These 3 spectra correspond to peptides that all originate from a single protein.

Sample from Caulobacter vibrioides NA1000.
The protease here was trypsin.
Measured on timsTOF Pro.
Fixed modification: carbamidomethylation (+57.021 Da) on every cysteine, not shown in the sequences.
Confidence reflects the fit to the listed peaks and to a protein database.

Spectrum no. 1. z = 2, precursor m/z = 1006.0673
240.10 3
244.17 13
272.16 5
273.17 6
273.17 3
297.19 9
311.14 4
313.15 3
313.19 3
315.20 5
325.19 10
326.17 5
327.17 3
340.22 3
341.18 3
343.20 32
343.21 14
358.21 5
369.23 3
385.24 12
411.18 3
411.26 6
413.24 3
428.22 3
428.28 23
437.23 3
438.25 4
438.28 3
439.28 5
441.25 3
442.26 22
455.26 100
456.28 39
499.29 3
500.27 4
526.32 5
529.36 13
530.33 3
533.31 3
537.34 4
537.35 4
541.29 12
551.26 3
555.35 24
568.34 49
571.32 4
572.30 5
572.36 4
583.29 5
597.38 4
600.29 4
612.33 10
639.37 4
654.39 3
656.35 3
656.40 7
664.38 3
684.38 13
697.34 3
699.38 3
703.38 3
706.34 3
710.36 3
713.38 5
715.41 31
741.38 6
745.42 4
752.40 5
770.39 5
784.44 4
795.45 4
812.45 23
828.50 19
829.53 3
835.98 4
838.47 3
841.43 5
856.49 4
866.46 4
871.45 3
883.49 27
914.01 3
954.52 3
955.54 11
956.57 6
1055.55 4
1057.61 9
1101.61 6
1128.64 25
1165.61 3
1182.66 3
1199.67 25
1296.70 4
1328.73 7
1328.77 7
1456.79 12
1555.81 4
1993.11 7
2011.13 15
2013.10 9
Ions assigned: 244.17 -> y2, 358.21 -> y3, 455.26 -> y4, 568.34 -> y5, 715.41 -> y6, 828.50 -> y7, 956.57 -> y8, 1057.61 -> y9, 1128.64 -> y10, 1199.67 -> y11, 664.38 -> y12++, 1456.79 -> y13, 914.01 -> y17++, 272.16 -> b3, 343.20 -> b4, 456.28 -> b5, 555.35 -> b6, 684.38 -> b7, 812.45 -> b8, 883.49 -> b9, 954.52 -> b10, 1055.55 -> b11, 1296.70 -> b13, 341.18 -> y3-NH3, 1182.66 -> y11-NH3, 325.19 -> b4-H2O, 438.28 -> b5-H2O, 537.34 -> b6-H2O, 866.46 -> b9-NH3, 1165.61 -> b12-H2O, 315.20 -> a4, 428.28 -> a5, 656.40 -> a7, 2011.13 -> prec, 413.24 -> internal-AIVE
Rank 1: IASAIVEQAATQIFLPNPK 99%

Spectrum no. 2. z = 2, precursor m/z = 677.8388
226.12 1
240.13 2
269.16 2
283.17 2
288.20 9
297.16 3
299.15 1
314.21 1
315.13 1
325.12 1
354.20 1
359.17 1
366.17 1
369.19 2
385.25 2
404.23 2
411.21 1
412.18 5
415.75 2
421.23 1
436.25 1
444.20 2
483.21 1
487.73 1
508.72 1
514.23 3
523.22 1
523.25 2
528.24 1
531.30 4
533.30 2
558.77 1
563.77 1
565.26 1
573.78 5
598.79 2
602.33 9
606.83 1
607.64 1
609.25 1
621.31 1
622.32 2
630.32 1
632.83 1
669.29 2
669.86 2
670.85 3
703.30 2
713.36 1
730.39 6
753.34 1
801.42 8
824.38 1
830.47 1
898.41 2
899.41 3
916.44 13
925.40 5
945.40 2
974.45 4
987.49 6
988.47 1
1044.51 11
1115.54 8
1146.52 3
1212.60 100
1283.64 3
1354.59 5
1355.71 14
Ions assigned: 288.20 -> y2, 531.30 -> y4, 602.33 -> y5, 730.39 -> y6, 801.42 -> y7, 916.44 -> y8, 987.49 -> y9, 1044.51 -> y10, 1115.54 -> y11, 1212.60 -> y12, 1283.64 -> y13, 240.13 -> b3, 753.34 -> b9, 824.38 -> b10, 713.36 -> y6-NH3, 899.41 -> y8-NH3, 421.23 -> b6-H2O, 226.12 -> internal-PAG, 297.16 -> internal-APAG, 412.18 -> internal-PAGAD
Rank 1: AAPAGADAQAQDLR 99%

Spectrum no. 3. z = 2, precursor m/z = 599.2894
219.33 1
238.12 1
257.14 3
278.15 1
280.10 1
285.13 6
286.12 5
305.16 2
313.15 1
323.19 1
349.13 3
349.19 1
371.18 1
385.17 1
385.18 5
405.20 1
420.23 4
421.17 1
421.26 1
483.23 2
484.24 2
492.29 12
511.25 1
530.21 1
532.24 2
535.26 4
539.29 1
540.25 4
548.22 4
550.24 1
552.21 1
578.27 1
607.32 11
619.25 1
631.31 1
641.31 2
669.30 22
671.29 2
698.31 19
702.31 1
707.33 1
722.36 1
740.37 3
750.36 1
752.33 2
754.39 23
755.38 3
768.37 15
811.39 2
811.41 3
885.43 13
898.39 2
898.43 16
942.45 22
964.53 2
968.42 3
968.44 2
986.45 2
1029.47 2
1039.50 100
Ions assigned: 421.26 -> y3, 492.29 -> y4, 607.32 -> y5, 754.39 -> y6, 885.43 -> y7, 942.45 -> y8, 1039.50 -> y9, 313.15 -> b4, 305.16 -> y2-NH3, 511.25 -> y9-H2O++, 238.12 -> b3-H2O, 286.12 -> internal-PGM, 548.22 -> internal-PGMFD, 619.25 -> internal-PGMFDA
Rank 1: SAPGMFDAVFR 99%
Likely also present: HFPTGEVMSIYDAAMK (3+, m/z 599.62): 278.15 -> y2, 285.13 -> b2, 420.23 -> y4, 483.23 -> b4, 535.26 -> y5, 540.25 -> b5, 669.30 -> b6, 698.31 -> y6, 768.37 -> b7, 811.41 -> y7, 898.43 -> y8, 1029.47 -> y9

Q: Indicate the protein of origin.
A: Type IV secretion system protein virB4 (CCNA_02501, A0A0H3CAP0).

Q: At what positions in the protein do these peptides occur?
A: AAPAGADAQAQDLR (148-161), SAPGMFDAVFR (258-268), IASAIVEQAATQIFLPNPK (685-703).

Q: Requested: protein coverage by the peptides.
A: Of the 794 residues in the protein, the peptides cover 44, or 6%.